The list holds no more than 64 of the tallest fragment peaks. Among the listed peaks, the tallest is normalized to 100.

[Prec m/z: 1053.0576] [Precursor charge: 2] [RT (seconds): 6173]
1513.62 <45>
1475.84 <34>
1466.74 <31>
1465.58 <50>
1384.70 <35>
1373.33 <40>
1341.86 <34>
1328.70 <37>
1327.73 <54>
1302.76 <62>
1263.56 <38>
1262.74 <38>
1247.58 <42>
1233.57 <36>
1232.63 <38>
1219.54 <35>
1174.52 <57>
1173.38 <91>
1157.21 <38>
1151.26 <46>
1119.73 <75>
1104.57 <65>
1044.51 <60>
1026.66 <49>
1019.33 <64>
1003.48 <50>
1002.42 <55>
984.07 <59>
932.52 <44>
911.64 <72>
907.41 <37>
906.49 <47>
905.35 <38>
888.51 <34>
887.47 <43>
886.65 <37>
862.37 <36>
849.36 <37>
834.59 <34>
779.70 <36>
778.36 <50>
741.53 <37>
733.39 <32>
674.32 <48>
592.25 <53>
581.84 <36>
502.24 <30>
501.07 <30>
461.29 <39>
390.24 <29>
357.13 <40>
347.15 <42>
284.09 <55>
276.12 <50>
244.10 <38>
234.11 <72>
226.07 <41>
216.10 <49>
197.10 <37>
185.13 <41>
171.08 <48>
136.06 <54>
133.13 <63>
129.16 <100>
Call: IGIFQDLVDRVAGEMNLSK - high, 99%
Mods: none | Explained intensity: 25% | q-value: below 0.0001 | Observed mass: 2104.101 Da | Order not fixed by the main ion series: I1-G2, F4-D6, L7-V8, R10-V11, S18-K19
Explained peaks: 234.11 -> y2; 347.15 -> y3; 461.29 -> y4; 592.25 -> y5; 778.36 -> y7; 849.36 -> y8; 1104.57 -> y10; 1219.54 -> y11; 911.64 -> y16^2; 171.08 -> b2; 284.09 -> b3; 674.32 -> b6; 1327.73 -> b12; 1384.70 -> b13; 1328.70 -> b12 iso1

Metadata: The sample was digested using trypsin. The instrument was Orbitrap Fusion, and the fragmentation method was HCD. Fragment masses are of low resolution, good to about 0.5 m/z.